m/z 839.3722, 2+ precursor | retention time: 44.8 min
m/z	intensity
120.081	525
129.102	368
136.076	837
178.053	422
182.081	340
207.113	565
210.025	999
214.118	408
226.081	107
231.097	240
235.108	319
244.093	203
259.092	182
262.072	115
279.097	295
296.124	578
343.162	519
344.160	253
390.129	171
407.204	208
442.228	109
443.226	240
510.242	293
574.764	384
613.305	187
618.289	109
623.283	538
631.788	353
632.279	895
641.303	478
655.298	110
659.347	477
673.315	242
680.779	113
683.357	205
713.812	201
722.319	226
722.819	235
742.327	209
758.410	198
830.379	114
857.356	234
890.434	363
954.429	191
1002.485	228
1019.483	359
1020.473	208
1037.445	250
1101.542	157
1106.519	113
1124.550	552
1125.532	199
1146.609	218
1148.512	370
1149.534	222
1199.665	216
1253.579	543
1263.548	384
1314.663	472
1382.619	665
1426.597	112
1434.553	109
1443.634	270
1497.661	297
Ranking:
* FSPATHPSEGLEENY	high
Modified residues: none
Theoretical neutral mass: 1676.7318 Da
Error: -1.2 ppm
Bond coverage: 6 of 14
Neutral mass: 1676.730 Da
Peptide ends: one end was not made by the enzyme
Order taken from the database: F1-S2, P3-H6, P7-E9, G10-E12
Labelled peaks:
120.081	525	imm(F)
129.102	368	none
136.076	837	imm(Y)
178.053	422	none
182.081	340	y1
207.113	565	a2
210.025	999	none
214.118	408	none
226.081	107	none
231.097	240	none
235.108	319	b2
244.093	203	none
259.092	182	none
262.072	115	none
279.097	295	y2-17
296.124	578	y2
343.162	519	none
344.160	253	none
390.129	171	none
407.204	208	internal PATH
442.228	109	none
443.226	240	none
510.242	293	none
574.764	384	none
613.305	187	a6
618.289	109	b12-18^2
623.283	538	none
631.788	353	none
632.279	895	none
641.303	478	b6
655.298	110	none
659.347	477	none
673.315	242	none
680.779	113	none
683.357	205	none
713.812	201	y13-17^2
722.319	226	y13^2
722.819	235	y13^2 13C
742.327	209	none
758.410	198	none
830.379	114	none
857.356	234	none
890.434	363	none
954.429	191	b9
1002.485	228	none
1019.483	359	none
1020.473	208	none
1037.445	250	y9
1101.542	157	none
1106.519	113	b11-18
1124.550	552	none
1125.532	199	none
1146.609	218	none
1148.512	370	none
1149.534	222	none
1199.665	216	none
1253.579	543	b12
1263.548	384	none
1314.663	472	none
1382.619	665	b13
1426.597	112	y13-17
1434.553	109	none
1443.634	270	y13
1497.661	297	none

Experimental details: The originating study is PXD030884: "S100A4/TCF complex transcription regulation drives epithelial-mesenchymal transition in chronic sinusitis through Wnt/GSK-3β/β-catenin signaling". Sample from Homo sapiens. Digestion was done with trypsin. Acquisition details: instrument Q Exactive HF, fragmentation HCD.